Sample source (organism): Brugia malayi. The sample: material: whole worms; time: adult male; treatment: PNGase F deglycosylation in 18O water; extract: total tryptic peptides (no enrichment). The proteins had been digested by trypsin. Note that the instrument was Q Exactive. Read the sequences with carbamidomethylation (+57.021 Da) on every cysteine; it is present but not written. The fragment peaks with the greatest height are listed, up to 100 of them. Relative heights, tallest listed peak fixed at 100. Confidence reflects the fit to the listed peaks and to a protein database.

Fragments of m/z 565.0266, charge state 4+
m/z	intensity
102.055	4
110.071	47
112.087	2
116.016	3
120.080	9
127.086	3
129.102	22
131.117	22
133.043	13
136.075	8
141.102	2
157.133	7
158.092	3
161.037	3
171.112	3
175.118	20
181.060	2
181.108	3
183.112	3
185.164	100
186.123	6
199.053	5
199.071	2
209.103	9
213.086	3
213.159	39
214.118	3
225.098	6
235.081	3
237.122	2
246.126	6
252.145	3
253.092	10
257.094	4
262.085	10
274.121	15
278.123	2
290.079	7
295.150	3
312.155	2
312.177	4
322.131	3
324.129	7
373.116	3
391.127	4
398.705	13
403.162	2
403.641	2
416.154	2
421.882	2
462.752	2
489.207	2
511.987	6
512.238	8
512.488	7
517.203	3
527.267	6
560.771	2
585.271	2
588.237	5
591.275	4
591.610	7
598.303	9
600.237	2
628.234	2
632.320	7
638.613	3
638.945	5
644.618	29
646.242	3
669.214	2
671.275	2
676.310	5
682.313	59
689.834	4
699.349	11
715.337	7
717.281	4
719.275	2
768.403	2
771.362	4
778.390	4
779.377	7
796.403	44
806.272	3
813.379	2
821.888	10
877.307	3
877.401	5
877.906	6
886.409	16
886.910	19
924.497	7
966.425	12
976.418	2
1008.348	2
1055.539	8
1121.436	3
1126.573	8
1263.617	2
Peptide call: LVLCETYDHAMKPTATNHR, probability 99%
PTMs: only the fixed ones | Monoisotopic mass: 2256.0780 Da | Precursor error: -0.3 ppm | Intensity explained: 79% | Source protein: glutamine synthetase (Bm13752, A0A4E9F1V3) | Observed mass: 2256.077 Da | Order taken from the database: T16-N17
Marked peaks: 102.055 [immonium E]; 110.071 [immonium H]; 112.087 [immonium R-NH3]; 133.043 [immonium C(cam)]; 136.075 [immonium Y]; 158.092 [y1-NH3]; 175.118 [y1]; 181.108 [internal HA-CO]; 185.164 [a2]; 209.103 [internal HA]; 213.159 [b2]; 225.098 [internal DH-CO]; 246.126 [internal LC-CO]; 253.092 [internal DH]; 262.085 [internal CE-CO]; 274.121 [internal LC]; 290.079 [internal CE]; 295.150 [y2-NH3]; 312.177 [y2]; 324.129 [internal DHA]; 373.116 [internal CET-H2O]; 391.127 [internal CET]; 398.705 [y7(2+)]; 403.162 [internal LCE]; 416.154 [internal YDH]; 421.882 [y11(3+)]; 462.752 [y8(2+)]; 511.987 [y17(4+)]; 512.238 [y17(4+) M+1]; 512.488 [y17(4+) M+2]; 517.203 [internal TYDH]; 527.267 [y4]; 560.771 [prec-NH3(4+)]; 591.275 [y15(3+)]; 591.610 [y15(3+) M+1]; 598.303 [y5]; 632.320 [y11(2+)]; 644.618 [y16(3+)]; 682.313 [y17(3+)]; 689.834 [y12(2+)]; 699.349 [y6]; 715.337 [y18(3+)]; 771.362 [y13(2+)]; 778.390 [y7-H2O]; 779.377 [y7-NH3]; 796.403 [y7]; 813.379 [y14-NH3(2+)]; 821.888 [y14(2+)]; 877.401 [y15-H2O(2+)]; 877.906 [y15-H2O(2+) M+1]; 886.409 [y15(2+)]; 886.910 [y15(2+) M+1]; 924.497 [y8]; 966.425 [y16(2+)]; 1055.539 [y9]; 1126.573 [y10]